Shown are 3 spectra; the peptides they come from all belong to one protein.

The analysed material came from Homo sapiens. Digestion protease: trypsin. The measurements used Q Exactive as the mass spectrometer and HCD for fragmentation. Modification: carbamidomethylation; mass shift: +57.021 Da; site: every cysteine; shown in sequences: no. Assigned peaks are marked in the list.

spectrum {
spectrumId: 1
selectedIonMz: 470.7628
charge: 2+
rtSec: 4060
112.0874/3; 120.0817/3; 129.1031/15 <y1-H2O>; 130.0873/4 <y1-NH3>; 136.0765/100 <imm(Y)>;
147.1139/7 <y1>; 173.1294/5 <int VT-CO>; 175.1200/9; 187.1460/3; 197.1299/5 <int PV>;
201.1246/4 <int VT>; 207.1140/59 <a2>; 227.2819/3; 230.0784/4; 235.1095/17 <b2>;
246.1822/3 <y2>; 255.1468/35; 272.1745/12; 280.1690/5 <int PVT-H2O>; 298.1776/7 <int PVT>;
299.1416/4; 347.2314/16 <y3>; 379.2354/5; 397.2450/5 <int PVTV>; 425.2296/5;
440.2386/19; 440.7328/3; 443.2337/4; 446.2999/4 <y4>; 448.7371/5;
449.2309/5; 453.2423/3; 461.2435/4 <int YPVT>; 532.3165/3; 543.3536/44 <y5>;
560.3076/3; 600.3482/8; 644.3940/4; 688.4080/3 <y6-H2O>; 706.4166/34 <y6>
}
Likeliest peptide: AYYPVTVK
Reliability: almost certain

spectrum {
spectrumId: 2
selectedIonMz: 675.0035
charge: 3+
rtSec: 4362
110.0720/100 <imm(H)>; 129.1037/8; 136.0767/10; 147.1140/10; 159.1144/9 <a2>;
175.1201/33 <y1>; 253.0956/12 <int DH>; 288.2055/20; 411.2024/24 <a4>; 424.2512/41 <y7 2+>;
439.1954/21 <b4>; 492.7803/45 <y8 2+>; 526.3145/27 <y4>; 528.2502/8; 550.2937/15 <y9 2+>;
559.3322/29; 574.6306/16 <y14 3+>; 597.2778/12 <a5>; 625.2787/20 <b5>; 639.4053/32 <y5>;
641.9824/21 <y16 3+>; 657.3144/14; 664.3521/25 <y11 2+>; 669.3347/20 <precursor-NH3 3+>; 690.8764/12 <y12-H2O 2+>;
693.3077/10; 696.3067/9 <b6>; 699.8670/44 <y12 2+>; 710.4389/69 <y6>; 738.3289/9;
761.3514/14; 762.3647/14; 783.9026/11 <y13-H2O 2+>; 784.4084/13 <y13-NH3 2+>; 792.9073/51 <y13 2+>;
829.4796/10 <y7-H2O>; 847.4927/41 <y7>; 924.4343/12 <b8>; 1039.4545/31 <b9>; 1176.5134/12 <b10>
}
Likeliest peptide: VSDHWALDDHHALHLTR
Reliability: almost certain

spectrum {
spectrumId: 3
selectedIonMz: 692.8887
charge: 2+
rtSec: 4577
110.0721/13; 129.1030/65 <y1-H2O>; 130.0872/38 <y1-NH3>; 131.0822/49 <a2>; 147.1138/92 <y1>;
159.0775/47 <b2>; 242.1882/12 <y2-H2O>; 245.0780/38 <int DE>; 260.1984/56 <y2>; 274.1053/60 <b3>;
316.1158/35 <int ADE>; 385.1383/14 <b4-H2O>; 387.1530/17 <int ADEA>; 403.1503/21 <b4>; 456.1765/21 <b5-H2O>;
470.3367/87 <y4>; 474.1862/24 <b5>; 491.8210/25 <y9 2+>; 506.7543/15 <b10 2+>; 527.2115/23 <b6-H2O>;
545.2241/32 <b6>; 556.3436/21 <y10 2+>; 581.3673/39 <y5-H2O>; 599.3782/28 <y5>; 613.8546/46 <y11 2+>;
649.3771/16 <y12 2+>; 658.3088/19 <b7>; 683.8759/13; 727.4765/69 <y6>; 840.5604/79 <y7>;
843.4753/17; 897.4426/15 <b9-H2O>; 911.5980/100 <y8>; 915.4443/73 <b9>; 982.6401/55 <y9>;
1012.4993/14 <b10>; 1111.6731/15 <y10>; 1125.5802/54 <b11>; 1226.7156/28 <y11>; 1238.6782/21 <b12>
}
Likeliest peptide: SADEAALKEPIIK
Reliability: almost certain

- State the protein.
  Methylcrotonoyl-CoA carboxylase beta chain, mitochondrial (MCCC2, Q9HCC0).

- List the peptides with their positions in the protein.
  AYYPVTVK (144-151), VSDHWALDDHHALHLTR (272-288), SADEAALKEPIIK (499-511).

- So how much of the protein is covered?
  Together they cover 38 out of 563 residues (7%).